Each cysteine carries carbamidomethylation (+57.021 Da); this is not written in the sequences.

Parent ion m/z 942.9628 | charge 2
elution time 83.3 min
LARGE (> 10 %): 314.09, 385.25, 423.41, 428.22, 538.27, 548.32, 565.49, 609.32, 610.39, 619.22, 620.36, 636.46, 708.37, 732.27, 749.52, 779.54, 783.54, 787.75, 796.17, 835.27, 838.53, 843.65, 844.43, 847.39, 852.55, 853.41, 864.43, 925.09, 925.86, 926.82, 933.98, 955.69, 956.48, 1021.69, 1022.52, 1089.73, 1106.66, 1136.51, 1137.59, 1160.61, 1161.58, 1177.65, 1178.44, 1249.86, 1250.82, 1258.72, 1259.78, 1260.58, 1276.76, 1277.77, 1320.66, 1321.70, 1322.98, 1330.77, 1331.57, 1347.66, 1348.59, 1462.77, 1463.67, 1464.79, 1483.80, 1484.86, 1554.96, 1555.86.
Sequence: QAMAYAIDNQAVADKLY (secure, 99%)
Modified residues: none
Formula: C83H129N21O27S
Calculated mass: 1883.9087 Da
Mass error: +1.2 ppm
Bond coverage: 14 of 16
Precursor neutral mass: 1883.911 Da
Peptide ends: one end was not made by the enzyme
Interpreted peaks: 423.41 -> y3 | 538.27 -> y4 | 609.32 -> y5 | 708.37 -> y6 | 779.54 -> y7 | 1021.69 -> y9 | 1136.51 -> y10 | 1249.86 -> y11 | 1320.66 -> y12 | 1483.80 -> y13 | 1554.96 -> y14 | 843.65 -> y15++ | 565.49 -> b5 | 636.46 -> b6 | 749.52 -> b7 | 864.43 -> b8 | 1106.66 -> b10 | 1177.65 -> b11 | 1276.76 -> b12 | 1347.66 -> b13 | 1462.77 -> b14 | 796.17 -> b15++ | 852.55 -> b16++ | 314.09 -> b3-NH3 | 385.25 -> b4-NH3 | 548.32 -> b5-NH3 | 732.27 -> b7-NH3 | 847.39 -> b8-NH3 | 1258.72 -> b12-H2O | 1330.77 -> b13-NH3 | 933.98 -> parent-H2O++ | 610.39 -> y5 isotope | 1022.52 -> y9 isotope | 1137.59 -> y10 isotope | 1277.77 -> b12 isotope | 1331.57 -> b13-NH3 isotope | 1348.59 -> b13 isotope | 1463.67 -> b14 isotope | 1484.86 -> y13 isotope | 1555.86 -> y14 isotope

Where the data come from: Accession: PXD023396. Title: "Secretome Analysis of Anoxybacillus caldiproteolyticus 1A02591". Source organism: Thermaerobacillus caldiproteolyticus. Protease used: trypsin. The spectra come from LTQ Orbitrap Elite, and fragmentation was by CID. Fragments were measured at unit resolution, so match them within 0.5 m/z.